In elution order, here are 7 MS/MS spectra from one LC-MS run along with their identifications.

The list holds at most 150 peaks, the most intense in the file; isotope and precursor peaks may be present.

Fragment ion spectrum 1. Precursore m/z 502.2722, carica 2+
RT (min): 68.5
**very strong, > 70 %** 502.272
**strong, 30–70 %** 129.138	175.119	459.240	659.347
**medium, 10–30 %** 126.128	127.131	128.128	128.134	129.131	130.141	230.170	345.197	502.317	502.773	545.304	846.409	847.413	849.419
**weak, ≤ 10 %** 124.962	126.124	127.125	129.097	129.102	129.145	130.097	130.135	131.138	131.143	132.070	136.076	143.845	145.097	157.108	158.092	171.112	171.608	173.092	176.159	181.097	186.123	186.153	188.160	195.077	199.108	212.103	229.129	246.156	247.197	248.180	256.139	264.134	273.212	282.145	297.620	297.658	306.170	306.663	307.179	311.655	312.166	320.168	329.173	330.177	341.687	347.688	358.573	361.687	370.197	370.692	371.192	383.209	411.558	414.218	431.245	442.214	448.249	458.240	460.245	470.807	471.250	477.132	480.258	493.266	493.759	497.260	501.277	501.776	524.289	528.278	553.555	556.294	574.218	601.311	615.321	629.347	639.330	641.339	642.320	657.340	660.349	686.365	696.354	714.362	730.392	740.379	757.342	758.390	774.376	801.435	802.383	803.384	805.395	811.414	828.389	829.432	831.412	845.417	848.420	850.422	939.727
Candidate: [+229.1629]-DNPTTAR (confident, 99%)
Fragment annotation:
126.12,reporter ion
126.13,reporter ion
127.13,reporter ion
127.13,reporter ion
128.13,reporter ion
128.13,reporter ion
129.13,reporter ion
129.14,reporter ion
129.15,reporter ion
130.14,reporter ion
130.14,reporter ion
131.14,reporter ion
131.14,reporter ion
145.10,int TA-CO
157.11,y1-H2O
158.09,y1-NH3
171.11,int PT-CO
173.09,int TA
175.12,y1
181.10,int PT-H2O
199.11,int PT
212.10,int NP
229.13,y2-NH3
230.17,whole tag
246.16,y2
330.18,y6++
345.20,b1
371.19,int PTTA
431.25,a2
442.21,b2-NH3
448.25,y4
459.24,b2
460.25,b2 isotope
493.27,p-H2O++
493.76,p-NH3++
502.27,p++
502.77,p++ isotope
528.28,y5-NH3
545.30,y5
556.29,b3
629.35,a4
639.33,b4-H2O
641.34,y6-H2O
642.32,y6-NH3
657.34,b4
659.35,y6
660.35,y6 isotope
730.39,a5
740.38,b5-H2O
758.39,b5
801.44,a6
811.41,b6-H2O
829.43,b6

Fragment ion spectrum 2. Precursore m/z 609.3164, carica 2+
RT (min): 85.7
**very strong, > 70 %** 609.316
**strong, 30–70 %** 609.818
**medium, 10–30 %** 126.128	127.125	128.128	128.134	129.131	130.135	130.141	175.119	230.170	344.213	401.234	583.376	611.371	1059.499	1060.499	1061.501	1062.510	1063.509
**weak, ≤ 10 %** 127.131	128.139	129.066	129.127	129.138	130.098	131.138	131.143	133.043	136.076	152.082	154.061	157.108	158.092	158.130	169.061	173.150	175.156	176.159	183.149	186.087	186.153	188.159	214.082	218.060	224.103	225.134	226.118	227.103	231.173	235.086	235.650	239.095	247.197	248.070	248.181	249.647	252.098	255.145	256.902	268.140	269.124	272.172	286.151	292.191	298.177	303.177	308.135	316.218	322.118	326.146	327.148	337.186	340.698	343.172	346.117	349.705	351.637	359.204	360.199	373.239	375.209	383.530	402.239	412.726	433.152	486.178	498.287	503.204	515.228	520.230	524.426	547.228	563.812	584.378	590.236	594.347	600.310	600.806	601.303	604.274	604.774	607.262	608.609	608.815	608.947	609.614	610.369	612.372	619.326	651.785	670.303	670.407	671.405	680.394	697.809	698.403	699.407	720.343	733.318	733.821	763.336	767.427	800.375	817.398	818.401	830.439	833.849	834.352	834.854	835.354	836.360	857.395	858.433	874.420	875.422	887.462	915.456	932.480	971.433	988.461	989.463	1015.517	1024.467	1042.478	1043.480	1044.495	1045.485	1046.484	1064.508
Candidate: [+229.1629]-NGPLSC[+57.0215]GQR (confident, 99%)
Fragment annotation:
126.13,reporter ion
127.13,reporter ion
127.13,reporter ion
128.13,reporter ion
128.13,reporter ion
128.14,reporter ion
129.13,reporter ion
129.13,reporter ion
129.14,reporter ion
130.14,reporter ion
130.14,reporter ion
131.14,reporter ion
131.14,reporter ion
133.04,C(cam) immonium
157.11,y1-H2O
158.09,y1-NH3
175.12,y1
186.09,int GQ
218.06,int C[+57.0215]G
230.17,whole tag
231.17,whole tag isotope
248.07,int SC[+57.0215]
286.15,y2-NH3
298.18,int PLS
303.18,y2
316.22,a1
343.17,y3-NH3
344.21,b1
346.12,int C[+57.0215]GQ
360.20,y3
373.24,a2
401.23,b2
402.24,b2 isotope
433.15,int SC[+57.0215]GQ
498.29,b3
503.20,y4-NH3
515.23,int PLSC[+57.0215]G
520.23,y4
583.38,a4
584.38,a4 isotope
590.24,y5-NH3
594.35,b4-NH3
600.31,p-H2O++
600.81,p-NH3++
601.30,p-NH3++ isotope
607.26,y5
609.32,p++
609.82,p++ isotope
611.37,b4
612.37,b4 isotope
670.41,a5
671.41,a5 isotope
680.39,b5-H2O
698.40,b5
699.41,b5 isotope
720.34,y6
800.38,y7-NH3
817.40,y7
818.40,y7 isotope
830.44,a6
857.40,y8-NH3
858.43,b6
874.42,y8
875.42,y8 isotope
887.46,a7
915.46,b7

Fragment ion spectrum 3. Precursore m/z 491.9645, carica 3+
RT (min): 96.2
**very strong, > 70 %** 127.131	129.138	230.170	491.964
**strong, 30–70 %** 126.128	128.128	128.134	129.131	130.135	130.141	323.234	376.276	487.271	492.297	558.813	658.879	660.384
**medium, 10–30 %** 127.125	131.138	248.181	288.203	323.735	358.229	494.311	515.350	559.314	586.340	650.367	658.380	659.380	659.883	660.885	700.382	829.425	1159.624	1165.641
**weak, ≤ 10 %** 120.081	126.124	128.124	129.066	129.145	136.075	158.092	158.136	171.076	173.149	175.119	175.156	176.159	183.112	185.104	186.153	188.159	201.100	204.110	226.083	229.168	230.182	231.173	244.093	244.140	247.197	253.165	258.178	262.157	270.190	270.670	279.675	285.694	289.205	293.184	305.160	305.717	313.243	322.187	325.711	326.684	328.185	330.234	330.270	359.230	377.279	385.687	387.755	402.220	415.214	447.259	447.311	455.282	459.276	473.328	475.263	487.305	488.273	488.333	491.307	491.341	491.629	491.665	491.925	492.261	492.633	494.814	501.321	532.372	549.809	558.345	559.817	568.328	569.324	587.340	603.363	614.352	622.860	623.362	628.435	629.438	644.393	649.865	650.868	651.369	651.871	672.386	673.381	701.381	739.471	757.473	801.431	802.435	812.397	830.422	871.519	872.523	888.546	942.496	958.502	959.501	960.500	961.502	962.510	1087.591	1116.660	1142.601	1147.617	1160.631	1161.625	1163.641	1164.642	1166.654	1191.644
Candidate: [+229.1629]-QEVNELRK[+229.1629] (confident, 99%)
Fragment annotation:
126.12,reporter ion
126.13,reporter ion
127.13,reporter ion
127.13,reporter ion
128.12,reporter ion
128.13,reporter ion
128.13,reporter ion
129.13,reporter ion
129.14,reporter ion
129.15,reporter ion
130.14,reporter ion
130.14,reporter ion
131.14,reporter ion
226.08,int NE-H2O
230.17,whole tag
231.17,whole tag isotope
244.09,int NE
258.18,y2-NH3++
270.19,int LR
323.23,y3++
323.74,y3++ isotope
330.23,a1
358.23,b1
359.23,b1 isotope
376.28,y1
377.28,y1 isotope
387.76,y4++
459.28,a2
487.27,b2
488.27,b2 isotope
491.96,p+++
492.30,p+++ isotope
492.63,p+++ 2nd isotope
494.31,y6++
494.81,y6++ isotope
515.35,y2-NH3
532.37,y2
549.81,b7++
558.35,a3
568.33,b3-H2O
586.34,b3
587.34,b3 isotope
628.44,y3-NH3
629.44,y3-NH3 isotope
672.39,a4
700.38,b4
701.38,b4 isotope
757.47,y4-NH3
801.43,a5
802.44,a5 isotope
812.40,b5-NH3
829.43,b5
830.42,b5 isotope
871.52,y5-NH3
872.52,y5-NH3 isotope
888.55,y5
1116.66,y7

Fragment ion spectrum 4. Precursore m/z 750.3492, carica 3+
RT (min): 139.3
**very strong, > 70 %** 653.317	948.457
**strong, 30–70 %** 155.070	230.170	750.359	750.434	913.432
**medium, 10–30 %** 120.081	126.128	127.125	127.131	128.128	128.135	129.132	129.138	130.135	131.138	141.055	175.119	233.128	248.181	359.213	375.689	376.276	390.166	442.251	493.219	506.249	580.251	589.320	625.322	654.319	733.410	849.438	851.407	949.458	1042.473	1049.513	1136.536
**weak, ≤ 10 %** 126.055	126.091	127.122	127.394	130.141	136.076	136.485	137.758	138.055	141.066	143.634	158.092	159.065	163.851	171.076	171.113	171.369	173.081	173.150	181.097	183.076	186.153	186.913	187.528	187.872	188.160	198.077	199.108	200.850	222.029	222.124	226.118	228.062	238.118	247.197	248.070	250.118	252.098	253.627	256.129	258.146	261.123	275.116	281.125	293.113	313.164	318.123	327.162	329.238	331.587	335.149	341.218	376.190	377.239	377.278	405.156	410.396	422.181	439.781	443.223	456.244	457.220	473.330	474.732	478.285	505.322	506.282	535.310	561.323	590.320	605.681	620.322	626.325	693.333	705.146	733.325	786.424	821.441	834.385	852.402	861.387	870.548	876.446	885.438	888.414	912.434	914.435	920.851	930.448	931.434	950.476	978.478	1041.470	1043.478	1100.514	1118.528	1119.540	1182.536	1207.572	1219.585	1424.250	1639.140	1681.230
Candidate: [+229.1629]-EM[+15.9949]FPYEASTPTGISASC[+57.0215]R (confident, 99%)
Fragment annotation:
120.08,F immonium
126.13,reporter ion
127.12,reporter ion
127.13,reporter ion
127.13,reporter ion
128.13,reporter ion
128.14,reporter ion
129.13,reporter ion
129.14,reporter ion
130.14,reporter ion
130.14,reporter ion
131.14,reporter ion
136.08,Y immonium
158.09,y1-NH3
171.11,int GI
175.12,y1
181.10,int TP-H2O
199.11,int TP
230.17,whole tag
233.13,int PY-CO
238.12,int PTG-H2O
248.07,int SC[+57.0215]
256.13,int PTG
258.15,int GIS
261.12,int PY
293.11,int YE
318.12,y2-NH3
335.15,y2
359.21,b1
390.17,int PYE
405.16,y3-NH3
422.18,y3
442.25,b2-CH4SO
456.24,int PTGIS
474.73,y9++
493.22,y4
506.25,b2
580.25,y5
589.32,b3-CH4SO
590.32,b3-CH4SO isotope
625.32,a3
626.33,a3 isotope
653.32,b3
654.32,b3 isotope
693.33,y6
733.33,y7-NH3
834.39,y8-NH3
849.44,b5-CH4SO
851.41,y8
885.44,a5
913.43,b5
914.44,b5 isotope
930.45,y9-H2O
931.43,y9-NH3
948.46,y9
949.46,y9 isotope
978.48,b6-CH4SO
1042.47,b6
1043.48,b6 isotope
1049.51,y10
1118.53,y11-H2O
1119.54,y11-H2O isotope
1136.54,y11
1182.54,b8-H2O
1207.57,y12

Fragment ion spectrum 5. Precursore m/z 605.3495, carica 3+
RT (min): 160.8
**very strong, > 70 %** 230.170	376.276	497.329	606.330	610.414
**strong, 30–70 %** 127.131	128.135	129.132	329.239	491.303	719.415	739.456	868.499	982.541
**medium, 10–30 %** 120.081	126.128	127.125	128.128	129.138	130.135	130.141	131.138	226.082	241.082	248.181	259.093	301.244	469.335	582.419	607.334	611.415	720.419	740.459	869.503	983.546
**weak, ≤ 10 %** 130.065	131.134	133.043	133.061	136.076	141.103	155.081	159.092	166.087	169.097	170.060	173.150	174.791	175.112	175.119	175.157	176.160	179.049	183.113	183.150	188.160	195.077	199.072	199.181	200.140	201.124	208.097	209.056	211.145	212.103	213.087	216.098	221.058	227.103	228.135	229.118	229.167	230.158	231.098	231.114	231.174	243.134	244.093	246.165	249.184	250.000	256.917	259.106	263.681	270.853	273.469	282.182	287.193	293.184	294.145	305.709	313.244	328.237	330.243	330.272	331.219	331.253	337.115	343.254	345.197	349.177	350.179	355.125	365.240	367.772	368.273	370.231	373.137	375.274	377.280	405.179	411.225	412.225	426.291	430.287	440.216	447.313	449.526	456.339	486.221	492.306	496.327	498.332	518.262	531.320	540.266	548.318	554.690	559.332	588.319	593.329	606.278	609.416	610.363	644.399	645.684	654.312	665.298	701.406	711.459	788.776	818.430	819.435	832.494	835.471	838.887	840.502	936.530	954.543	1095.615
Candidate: [+229.1629]-VPAIEENLLDDK[+229.1629] (confident, 99%)
Fragment annotation:
126.13,reporter ion
127.13,reporter ion
127.13,reporter ion
128.13,reporter ion
128.14,reporter ion
129.13,reporter ion
129.14,reporter ion
130.14,reporter ion
130.14,reporter ion
131.13,reporter ion
131.14,reporter ion
141.10,int PA-CO
169.10,int PA
200.14,int NL-CO
201.12,int LD-CO
216.10,int EN-CO
226.08,int EN-H2O
228.14,int NL
229.12,int LD
230.17,whole tag
231.10,int EE-CO
231.17,whole tag isotope
241.08,int EE-H2O
243.13,int IE
244.09,int EN
259.09,int EE
282.18,int PAI
301.24,a1
329.24,b1
330.24,b1 isotope
355.13,int EEN-H2O
373.14,int EEN
376.28,y1
377.28,y1 isotope
411.23,int PAIE
412.23,int PAIE isotope
426.29,b2
469.34,a3
486.22,int IEEN
491.30,y2
492.31,y2 isotope
497.33,b3
498.33,b3 isotope
540.27,int PAIEE
582.42,a4
588.32,y3-H2O
610.41,b4
611.42,b4 isotope
654.31,int PAIEEN
701.41,y4-H2O
711.46,a5
719.42,y4
720.42,y4 isotope
739.46,b5
740.46,b5 isotope
832.49,y5
840.50,a6
868.50,b6
869.50,b6 isotope
954.54,a7
982.54,b7
983.55,b7 isotope

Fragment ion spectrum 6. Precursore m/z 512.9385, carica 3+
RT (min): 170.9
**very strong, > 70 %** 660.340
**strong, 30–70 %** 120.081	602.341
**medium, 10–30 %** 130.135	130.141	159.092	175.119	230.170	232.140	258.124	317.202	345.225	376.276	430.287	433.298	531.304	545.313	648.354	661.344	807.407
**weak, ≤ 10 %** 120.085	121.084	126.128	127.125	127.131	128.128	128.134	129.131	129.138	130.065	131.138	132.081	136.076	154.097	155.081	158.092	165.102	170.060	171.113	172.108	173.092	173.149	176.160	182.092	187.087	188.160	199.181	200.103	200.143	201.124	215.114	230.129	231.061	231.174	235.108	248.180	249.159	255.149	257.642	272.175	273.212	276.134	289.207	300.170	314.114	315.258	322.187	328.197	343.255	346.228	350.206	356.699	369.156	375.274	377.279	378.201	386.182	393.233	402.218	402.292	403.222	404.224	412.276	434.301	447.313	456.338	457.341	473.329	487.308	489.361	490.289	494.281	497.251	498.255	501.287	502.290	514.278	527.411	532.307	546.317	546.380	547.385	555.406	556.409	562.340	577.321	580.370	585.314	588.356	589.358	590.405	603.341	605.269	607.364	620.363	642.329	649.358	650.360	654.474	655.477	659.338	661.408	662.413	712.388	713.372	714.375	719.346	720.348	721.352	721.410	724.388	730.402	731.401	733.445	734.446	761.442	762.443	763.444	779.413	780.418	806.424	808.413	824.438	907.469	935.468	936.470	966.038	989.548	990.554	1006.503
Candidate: [+229.1629]-SLDDFQAWLGR (confident, 99%)
Fragment annotation:
120.08,F immonium
121.08,F immonium isotope
126.13,reporter ion
127.13,reporter ion
127.13,reporter ion
128.13,reporter ion
128.13,reporter ion
129.13,reporter ion
129.14,reporter ion
130.14,reporter ion
130.14,reporter ion
131.14,reporter ion
158.09,y1-NH3
159.09,W immonium
171.11,int LG
172.11,int QA-CO
175.12,y1
200.10,int QA
215.11,y2-NH3
230.13,int AW-CO
230.17,whole tag
231.06,int DD
231.17,whole tag isotope
232.14,y2
257.64,y4-NH3++
258.12,int AW
272.18,int WL-CO
276.13,int FQ
289.21,a1
300.17,int WL
317.20,b1
328.20,y3-NH3
345.23,y3
346.23,y3 isotope
386.18,int QAW
402.29,a2
412.28,b2-H2O
430.29,b2
531.30,y4
532.31,y4 isotope
545.31,b3
546.32,b3 isotope
585.31,y5-NH3
602.34,y5
603.34,y5 isotope
642.33,b4-H2O
660.34,b4
661.34,b4 isotope
713.37,y6-NH3
714.38,y6-NH3 isotope
730.40,y6
731.40,y6 isotope
779.41,a5
780.42,a5 isotope
807.41,b5
808.41,b5 isotope
907.47,a6
935.47,b6
936.47,b6 isotope
1006.50,b7
Probably co-isolated: [+229.1629]-GDVFLLDLGK[+229.1629] (3+, m/z 512.31): y1 376.28, b2 402.22, y2 433.30, b3 501.29, y3 546.38, b4 648.35, y4 661.41, b5 761.44, b7 989.55

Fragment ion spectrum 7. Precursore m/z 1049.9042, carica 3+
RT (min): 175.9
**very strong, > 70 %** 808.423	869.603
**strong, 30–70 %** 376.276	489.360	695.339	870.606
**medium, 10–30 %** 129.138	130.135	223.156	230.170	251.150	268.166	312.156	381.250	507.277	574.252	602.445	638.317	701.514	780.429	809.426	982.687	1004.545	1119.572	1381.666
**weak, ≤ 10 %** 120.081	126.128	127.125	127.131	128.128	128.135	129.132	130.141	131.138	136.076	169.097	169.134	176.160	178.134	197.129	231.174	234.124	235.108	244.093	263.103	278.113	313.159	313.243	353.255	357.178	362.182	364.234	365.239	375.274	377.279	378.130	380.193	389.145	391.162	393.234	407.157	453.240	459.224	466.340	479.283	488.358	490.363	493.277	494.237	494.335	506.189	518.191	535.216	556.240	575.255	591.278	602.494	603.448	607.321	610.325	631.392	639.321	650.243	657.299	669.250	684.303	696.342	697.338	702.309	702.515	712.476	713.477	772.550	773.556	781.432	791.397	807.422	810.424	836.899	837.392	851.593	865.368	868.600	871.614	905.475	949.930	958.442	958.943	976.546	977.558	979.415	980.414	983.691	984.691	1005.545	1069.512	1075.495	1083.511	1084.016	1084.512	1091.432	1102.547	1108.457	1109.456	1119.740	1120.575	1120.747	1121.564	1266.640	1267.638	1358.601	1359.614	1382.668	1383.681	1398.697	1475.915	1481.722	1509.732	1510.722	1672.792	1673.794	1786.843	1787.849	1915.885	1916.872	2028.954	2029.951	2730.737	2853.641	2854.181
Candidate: [+229.1629]-YNMGLPVDFDQYNELHLPAVILK[+229.1629] (confident, 99%)
Fragment annotation:
120.08,F immonium
126.13,reporter ion
127.13,reporter ion
127.13,reporter ion
128.13,reporter ion
128.14,reporter ion
129.13,reporter ion
129.14,reporter ion
130.14,reporter ion
130.14,reporter ion
131.14,reporter ion
136.08,Y immonium
169.10,int PA
169.13,int PV-CO
197.13,int PV
223.16,int LH-CO
230.17,whole tag
231.17,whole tag isotope
235.11,int DF-CO
244.09,int DQ
251.15,int LH
263.10,int DF
268.17,int GLP
278.11,int YN
312.16,int PVD
313.16,int PVD isotope
357.18,int NEL
362.18,int ELH-H2O
364.23,int LHL
365.24,a1
376.28,y1
377.28,y1 isotope
378.13,int DFD
380.19,int ELH
381.25,int LPAV
391.16,int FDQ
393.23,b1
407.16,int DQY
459.22,int PVDF
479.28,a2
489.36,y2
490.36,y2 isotope
493.28,int ELHL
494.24,int NELH
494.34,int PAVIL
506.19,int DFDQ
507.28,b2
535.22,int QYNE
574.25,int PVDFD
575.26,int PVDFD isotope
602.45,y3
603.45,y3 isotope
610.33,a3
638.32,b3
639.32,b3 isotope
695.34,b4
696.34,b4 isotope
701.51,y4
702.31,int PVDFDQ
702.52,y4 isotope
772.55,y5
773.56,y5 isotope
780.43,a5
781.43,a5 isotope
791.40,b5-NH3
808.42,b5
809.43,b5 isotope
810.42,b5 2nd isotope
869.60,y6
870.61,y6 isotope
871.61,y6 2nd isotope
905.48,b6
976.55,a7
977.56,a7 isotope
982.69,y7
983.69,y7 isotope
984.69,y7 2nd isotope
1004.55,b7
1005.55,b7 isotope
1083.51,b16++
1084.02,b16++ isotope
1084.51,b16++ 2nd isotope
1102.55,b8-NH3
1119.57,b8
1119.74,y8
1120.58,b8 isotope
1120.75,y8 isotope
1266.64,b9
1267.64,b9 isotope
1381.67,b10
1382.67,b10 isotope
1383.68,b10 2nd isotope
1475.92,y11
1481.72,a11
1509.73,b11
1510.72,b11 isotope
1672.79,b12
1673.79,b12 isotope
1786.84,b13
1787.85,b13 isotope
1915.89,b14
1916.87,b14 isotope
2028.95,b15
2029.95,b15 isotope

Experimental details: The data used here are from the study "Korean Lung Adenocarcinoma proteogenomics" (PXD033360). The biological material was derived from Homo sapiens. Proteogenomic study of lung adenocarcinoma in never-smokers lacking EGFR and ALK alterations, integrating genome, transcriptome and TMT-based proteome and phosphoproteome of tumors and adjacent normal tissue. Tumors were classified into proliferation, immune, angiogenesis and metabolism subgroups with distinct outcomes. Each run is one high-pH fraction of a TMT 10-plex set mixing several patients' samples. Recorded for this sample: material: lung tissue; clinical group: never-smoker lung adenocarcinoma without EGFR or ALK alteration; extract: tryptic peptides, high-pH reversed-phase fraction, global proteome; fraction: 10. Peptides were produced with trypsin as the protease. Instrument: Q Exactive (fragmentation by HCD).